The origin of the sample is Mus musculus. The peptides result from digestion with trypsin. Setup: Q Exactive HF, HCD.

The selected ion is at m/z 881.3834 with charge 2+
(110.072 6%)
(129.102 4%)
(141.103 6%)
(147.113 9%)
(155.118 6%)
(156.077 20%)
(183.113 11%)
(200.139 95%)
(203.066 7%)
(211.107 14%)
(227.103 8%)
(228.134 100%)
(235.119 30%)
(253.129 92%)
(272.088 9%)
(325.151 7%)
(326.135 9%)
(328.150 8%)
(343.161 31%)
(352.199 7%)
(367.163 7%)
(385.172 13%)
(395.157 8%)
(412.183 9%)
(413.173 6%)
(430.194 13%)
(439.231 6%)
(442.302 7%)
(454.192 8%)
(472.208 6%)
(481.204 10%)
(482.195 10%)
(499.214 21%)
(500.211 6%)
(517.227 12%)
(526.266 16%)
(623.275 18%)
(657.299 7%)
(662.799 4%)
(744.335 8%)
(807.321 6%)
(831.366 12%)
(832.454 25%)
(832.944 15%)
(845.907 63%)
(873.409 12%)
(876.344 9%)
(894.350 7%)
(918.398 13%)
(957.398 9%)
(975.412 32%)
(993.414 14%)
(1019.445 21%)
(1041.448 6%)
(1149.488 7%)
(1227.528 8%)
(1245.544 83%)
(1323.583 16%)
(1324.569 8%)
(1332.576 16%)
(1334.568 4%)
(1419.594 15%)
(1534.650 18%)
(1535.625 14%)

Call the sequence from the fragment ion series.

The precursor, m/z 881.3834 with charge state 2+, has neutral mass 1760.752 Da.

y ions in order from the C-terminus, measured from water plus a proton (19.018):
y1 156.077: +137.059 = H
y2 253.129: +97.052 = P
y3 352.199: +99.070 = V
y4 439.231: +87.032 = S
y5 526.266: +87.035 = S
y6 657.299: +131.033 = M
y7 744.335: +87.036 = S
y8 831.366: +87.031 = S
y9 918.398: +87.032 = S
y10 1019.445: +101.047 = T
y12 1245.544: +226.099 = possibly E + P
y13 1332.576: +87.032 = S
y14 1419.594: +87.018 = S
Beyond the last y ion, up to the whole peptide (MH+): 342.17 = possibly R + W

b ions in order from the N-terminus, measured from a proton (1.007):
b2 228.134: +227.127 = possibly A + R, or L/I + N, or Q + V
b3 343.161: +115.027 = D
b4 430.194: +87.033 = S
b5 517.227: +87.033 = S

From these steps alone: (227.127 Da)DSS(226.099 Da)TSSSMSSVPH.

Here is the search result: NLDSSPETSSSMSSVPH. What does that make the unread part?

NL weighs 227.127, for the gap of 227.127.
PE weighs 226.095, for the gap of 226.099.
The peptide's calculated mass is 1760.752 Da.

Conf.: high
Annotated peaks: imm H = 110.072 | y1 = 156.077 | a2 = 200.139 | int DS = 203.066 | b2-NH3 = 211.107 | int PE = 227.103 | b2 = 228.134 | y2-H2O = 235.119 | y2 = 253.129 | b3-H2O = 325.151 | b3-NH3 = 326.135 | int PET = 328.150 | b3 = 343.161 | y3 = 352.199 | b4-H2O = 412.183 | b4 = 430.194 | y4 = 439.231 | b5-H2O = 499.214 | b5 = 517.227 | y5 = 526.266 | y12++ = 623.275 | y6 = 657.299 | y7 = 744.335 | y8 = 831.366 | y9 = 918.398 | y10 = 1019.445 | y12-H2O = 1227.528 | y12 = 1245.544 | y13 = 1332.576 | y14 = 1419.594 | y15 = 1534.650